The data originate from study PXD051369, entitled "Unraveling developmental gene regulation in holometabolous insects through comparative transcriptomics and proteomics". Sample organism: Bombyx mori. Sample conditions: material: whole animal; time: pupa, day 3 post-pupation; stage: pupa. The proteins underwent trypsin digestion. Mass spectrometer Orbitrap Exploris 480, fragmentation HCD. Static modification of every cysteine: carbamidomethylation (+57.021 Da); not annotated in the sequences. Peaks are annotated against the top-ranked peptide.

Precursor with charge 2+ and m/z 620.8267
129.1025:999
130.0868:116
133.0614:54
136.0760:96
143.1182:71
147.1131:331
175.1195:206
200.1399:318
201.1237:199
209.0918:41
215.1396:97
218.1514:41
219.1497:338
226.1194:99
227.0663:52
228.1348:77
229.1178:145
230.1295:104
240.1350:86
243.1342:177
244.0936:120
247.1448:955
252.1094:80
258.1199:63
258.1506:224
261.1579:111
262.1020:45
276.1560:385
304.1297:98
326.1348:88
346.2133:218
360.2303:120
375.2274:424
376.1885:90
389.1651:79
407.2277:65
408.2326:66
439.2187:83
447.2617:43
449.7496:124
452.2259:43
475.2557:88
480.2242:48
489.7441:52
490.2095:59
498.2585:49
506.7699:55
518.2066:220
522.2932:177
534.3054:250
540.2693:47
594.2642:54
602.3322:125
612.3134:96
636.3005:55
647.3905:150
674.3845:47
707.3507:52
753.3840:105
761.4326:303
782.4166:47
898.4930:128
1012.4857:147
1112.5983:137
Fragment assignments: {"175.1195": "y1", "534.3054": "y4", "647.3905": "y5", "761.4326": "y6", "898.4930": "y7", "449.7496": "y7^2", "506.7699": "y8^2", "229.1178": "b2", "480.2242": "b4", "594.2642": "b5", "707.3507": "b6", "498.2585": "y8-NH3^2", "326.1348": "b3-NH3", "201.1237": "a2", "452.2259": "a4", "612.3134": "parent-NH3^2", "136.0760": "imm. Y"}
Best candidate: DLNHNLPYVR (confident, 99%)
Elemental formula: C55H85N17O16 | Calculated monoisotopic mass: 1239.6360 Da | Mass error: +2.3 ppm | Backbone bonds with an ion: 6 of 9 | Source protein: Alpha-amylase (A0A8R2DKI0) | Measured neutral mass: 1239.639 Da